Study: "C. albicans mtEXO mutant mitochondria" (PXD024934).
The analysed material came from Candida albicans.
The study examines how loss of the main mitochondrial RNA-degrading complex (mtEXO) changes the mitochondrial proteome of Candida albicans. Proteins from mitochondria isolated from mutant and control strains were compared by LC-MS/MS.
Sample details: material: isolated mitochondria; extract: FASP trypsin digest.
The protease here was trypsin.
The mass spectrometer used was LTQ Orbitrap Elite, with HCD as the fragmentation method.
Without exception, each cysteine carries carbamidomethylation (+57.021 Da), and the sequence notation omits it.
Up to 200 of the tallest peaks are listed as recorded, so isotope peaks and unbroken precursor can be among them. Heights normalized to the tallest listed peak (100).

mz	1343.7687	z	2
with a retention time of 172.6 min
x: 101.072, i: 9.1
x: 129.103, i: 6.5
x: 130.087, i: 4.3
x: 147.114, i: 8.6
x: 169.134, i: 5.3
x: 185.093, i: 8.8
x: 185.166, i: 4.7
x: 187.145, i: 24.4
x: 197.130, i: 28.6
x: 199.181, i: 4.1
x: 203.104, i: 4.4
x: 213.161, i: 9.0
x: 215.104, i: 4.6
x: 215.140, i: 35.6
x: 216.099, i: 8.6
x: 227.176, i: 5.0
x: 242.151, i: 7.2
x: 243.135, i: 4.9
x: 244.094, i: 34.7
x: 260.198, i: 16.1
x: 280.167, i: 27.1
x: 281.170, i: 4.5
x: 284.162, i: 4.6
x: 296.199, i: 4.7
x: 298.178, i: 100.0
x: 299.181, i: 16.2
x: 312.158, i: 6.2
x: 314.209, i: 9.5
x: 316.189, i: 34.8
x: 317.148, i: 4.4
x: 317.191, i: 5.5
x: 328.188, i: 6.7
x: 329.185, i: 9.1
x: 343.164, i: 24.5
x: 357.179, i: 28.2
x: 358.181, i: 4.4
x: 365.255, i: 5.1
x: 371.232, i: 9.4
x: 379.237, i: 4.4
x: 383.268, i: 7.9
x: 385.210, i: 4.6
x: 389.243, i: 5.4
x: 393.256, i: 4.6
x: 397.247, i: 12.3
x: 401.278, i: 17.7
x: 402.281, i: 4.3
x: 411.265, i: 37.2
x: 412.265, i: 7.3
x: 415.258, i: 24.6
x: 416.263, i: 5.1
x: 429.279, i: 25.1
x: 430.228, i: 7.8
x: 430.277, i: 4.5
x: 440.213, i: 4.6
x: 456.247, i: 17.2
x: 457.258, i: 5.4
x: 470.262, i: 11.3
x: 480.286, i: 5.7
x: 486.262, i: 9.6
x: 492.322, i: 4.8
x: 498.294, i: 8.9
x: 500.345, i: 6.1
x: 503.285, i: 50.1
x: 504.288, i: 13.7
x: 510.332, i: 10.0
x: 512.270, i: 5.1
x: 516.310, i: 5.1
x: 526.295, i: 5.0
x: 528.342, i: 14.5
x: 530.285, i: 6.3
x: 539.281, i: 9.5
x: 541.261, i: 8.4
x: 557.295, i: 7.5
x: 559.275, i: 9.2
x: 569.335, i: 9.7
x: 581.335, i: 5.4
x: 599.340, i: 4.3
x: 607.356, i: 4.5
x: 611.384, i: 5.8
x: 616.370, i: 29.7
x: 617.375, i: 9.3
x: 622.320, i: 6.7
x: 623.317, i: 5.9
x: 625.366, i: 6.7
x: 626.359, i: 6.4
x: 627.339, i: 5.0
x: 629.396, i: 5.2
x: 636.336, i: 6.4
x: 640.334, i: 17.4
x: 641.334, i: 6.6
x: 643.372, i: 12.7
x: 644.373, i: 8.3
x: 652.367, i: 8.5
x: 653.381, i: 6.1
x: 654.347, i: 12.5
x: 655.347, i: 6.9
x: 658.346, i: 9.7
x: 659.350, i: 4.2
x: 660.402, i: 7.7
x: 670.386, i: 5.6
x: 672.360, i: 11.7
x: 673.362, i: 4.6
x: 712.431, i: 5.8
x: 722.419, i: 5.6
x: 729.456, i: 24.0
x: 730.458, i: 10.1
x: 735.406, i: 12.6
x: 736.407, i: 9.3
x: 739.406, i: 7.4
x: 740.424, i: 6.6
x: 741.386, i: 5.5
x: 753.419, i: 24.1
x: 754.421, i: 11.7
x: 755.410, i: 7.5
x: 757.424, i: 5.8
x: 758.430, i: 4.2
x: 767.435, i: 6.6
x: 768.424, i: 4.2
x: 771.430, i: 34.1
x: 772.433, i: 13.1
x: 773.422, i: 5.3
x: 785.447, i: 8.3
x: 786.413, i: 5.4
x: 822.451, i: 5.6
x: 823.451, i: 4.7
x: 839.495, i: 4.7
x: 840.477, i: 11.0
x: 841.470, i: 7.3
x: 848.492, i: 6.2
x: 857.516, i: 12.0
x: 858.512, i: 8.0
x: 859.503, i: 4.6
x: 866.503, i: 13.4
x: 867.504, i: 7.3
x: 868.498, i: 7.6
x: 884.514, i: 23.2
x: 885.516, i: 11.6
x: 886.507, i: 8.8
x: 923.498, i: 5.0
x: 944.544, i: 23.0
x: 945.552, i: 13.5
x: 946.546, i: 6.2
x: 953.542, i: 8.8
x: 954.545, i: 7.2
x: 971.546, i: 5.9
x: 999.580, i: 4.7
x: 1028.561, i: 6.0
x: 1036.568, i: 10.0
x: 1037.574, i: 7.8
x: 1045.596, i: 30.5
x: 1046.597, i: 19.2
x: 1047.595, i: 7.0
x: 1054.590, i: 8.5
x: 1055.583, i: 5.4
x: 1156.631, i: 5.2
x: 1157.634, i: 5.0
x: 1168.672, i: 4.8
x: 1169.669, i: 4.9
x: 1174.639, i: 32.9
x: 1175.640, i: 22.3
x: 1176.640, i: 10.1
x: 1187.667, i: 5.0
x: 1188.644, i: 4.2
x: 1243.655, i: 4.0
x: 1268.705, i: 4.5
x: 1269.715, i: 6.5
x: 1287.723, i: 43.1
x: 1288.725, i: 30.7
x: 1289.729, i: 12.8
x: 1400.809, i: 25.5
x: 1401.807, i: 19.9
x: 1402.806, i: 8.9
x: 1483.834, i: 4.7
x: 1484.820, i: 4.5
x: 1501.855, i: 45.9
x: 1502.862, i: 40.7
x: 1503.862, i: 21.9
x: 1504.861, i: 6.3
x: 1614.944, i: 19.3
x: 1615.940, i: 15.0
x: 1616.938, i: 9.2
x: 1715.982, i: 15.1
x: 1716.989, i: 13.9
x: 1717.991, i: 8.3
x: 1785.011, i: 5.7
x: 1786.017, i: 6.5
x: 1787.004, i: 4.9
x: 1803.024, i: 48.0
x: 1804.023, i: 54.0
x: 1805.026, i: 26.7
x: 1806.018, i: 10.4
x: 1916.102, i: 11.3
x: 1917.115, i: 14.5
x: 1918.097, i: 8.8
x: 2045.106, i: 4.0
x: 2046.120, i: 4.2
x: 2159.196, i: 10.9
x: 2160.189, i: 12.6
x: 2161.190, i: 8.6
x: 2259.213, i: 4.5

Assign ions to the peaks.
147.11 y1 | 260.20 y2 | 389.24 y3 | 503.29 y4 | 616.37 y5 | 729.46 y6 | 857.52 y7 | 944.54 y8 | 1045.60 y9 | 1174.64 y10 | 1287.72 y11 | 1400.81 y12 | 1501.86 y13 | 1614.94 y14 | 1715.98 y15 | 1803.02 y16 | 1916.10 y17 | 2159.20 y19 | 215.14 b2 | 316.19 b3 | 528.34 b5 | 643.37 b6 | 771.43 b7 | 884.51 b8 | 971.55 b9 | 129.10 y1-H2O | 130.09 y1-NH3 | 371.23 y3-H2O | 486.26 y4-NH3 | 599.34 y5-NH3 | 712.43 y6-NH3 | 1028.56 y9-NH3 | 1156.63 y10-H2O | 1483.83 y13-H2O | 1785.01 y16-H2O | 197.13 b2-H2O | 298.18 b3-H2O | 411.27 b4-H2O | 510.33 b5-H2O | 753.42 b7-H2O | 866.50 b8-H2O | 953.54 b9-H2O | 1054.59 b10-H2O | 187.15 a2 | 500.35 a5 | 185.09 internal TT-H2O | 185.17 internal IV-CO | 199.18 internal LL-CO | 203.10 internal TT | 213.16 internal IV | 215.10 internal VD | 216.10 internal SQ | 227.18 internal LL | 242.15 internal QI | 243.14 internal LE | 244.09 internal DQ | 296.20 internal TIV-H2O | 314.21 internal TIV | 317.15 internal TSQ | 328.19 internal IVD | 329.19 internal QIS | 343.16 internal VDQ | 357.18 internal DQI | 415.26 internal TTIV | 456.25 internal IVDQ | 470.26 internal LINE | 101.07 Q immonium | 299.18 b3-H2O M+1 | 317.19 b3 M+1 | 358.18 internal DQI M+1 | 412.27 b4-H2O M+1 | 416.26 internal TTIV M+1 | 504.29 y4 M+1 | 617.38 y5 M+1 | 644.37 b6 M+1 | 730.46 y6 M+1 | 754.42 b7-H2O M+1 | 772.43 b7 M+1 | 858.51 y7 M+1 | 867.50 b8-H2O M+1 | 885.52 b8 M+1 | 945.55 y8 M+1 | 946.55 y8 M+2 | 954.55 b9-H2O M+1 | 1046.60 y9 M+1 | 1047.60 y9 M+2 | 1157.63 y10-H2O M+1 | 1175.64 y10 M+1 | 1176.64 y10 M+2 | 1288.73 y11 M+1 | 1289.73 y11 M+2 | 1401.81 y12 M+1 | 1402.81 y12 M+2 | 1502.86 y13 M+1 | 1503.86 y13 M+2 | 1504.86 y13 M+3 | 1615.94 y14 M+1 | 1616.94 y14 M+2 | 1716.99 y15 M+1 | 1717.99 y15 M+2 | 1786.02 y16-H2O M+1 | 1804.02 y16 M+1 | 1805.03 y16 M+2 | 1806.02 y16 M+3 | 1917.12 y17 M+1 | 2160.19 y19 M+1 | 2161.19 y19 M+2

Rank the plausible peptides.
ITTIVDQISTLTLLETSQLINELK - very strong, 99%